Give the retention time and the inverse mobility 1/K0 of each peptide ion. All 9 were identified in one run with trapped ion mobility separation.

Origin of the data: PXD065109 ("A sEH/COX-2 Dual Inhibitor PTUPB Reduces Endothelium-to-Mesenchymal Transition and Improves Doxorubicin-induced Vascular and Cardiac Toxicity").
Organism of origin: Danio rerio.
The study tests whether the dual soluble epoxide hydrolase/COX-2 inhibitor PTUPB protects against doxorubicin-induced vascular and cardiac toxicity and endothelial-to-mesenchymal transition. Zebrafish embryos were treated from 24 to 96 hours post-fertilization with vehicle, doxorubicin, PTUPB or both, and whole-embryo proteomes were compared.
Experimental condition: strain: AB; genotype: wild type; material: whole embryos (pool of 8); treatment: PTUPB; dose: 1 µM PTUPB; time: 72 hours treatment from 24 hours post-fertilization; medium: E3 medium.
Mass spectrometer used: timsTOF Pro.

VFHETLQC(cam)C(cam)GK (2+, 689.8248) RT 24.3 min; 1/K0 = 0.950
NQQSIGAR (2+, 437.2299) RT 15.9 min; 1/K0 = 0.742
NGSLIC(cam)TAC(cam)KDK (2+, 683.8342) RT 23.4 min; 1/K0 = 0.964
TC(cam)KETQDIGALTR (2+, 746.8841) RT 26.8 min; 1/K0 = 0.988
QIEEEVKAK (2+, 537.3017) RT 19.9 min; 1/K0 = 0.860
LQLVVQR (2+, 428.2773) RT 31.9 min; 1/K0 = 0.759
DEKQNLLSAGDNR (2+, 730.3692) RT 25.9 min; 1/K0 = 0.953
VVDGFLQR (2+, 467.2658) RT 32.9 min; 1/K0 = 0.781
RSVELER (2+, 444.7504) RT 19.6 min; 1/K0 = 0.778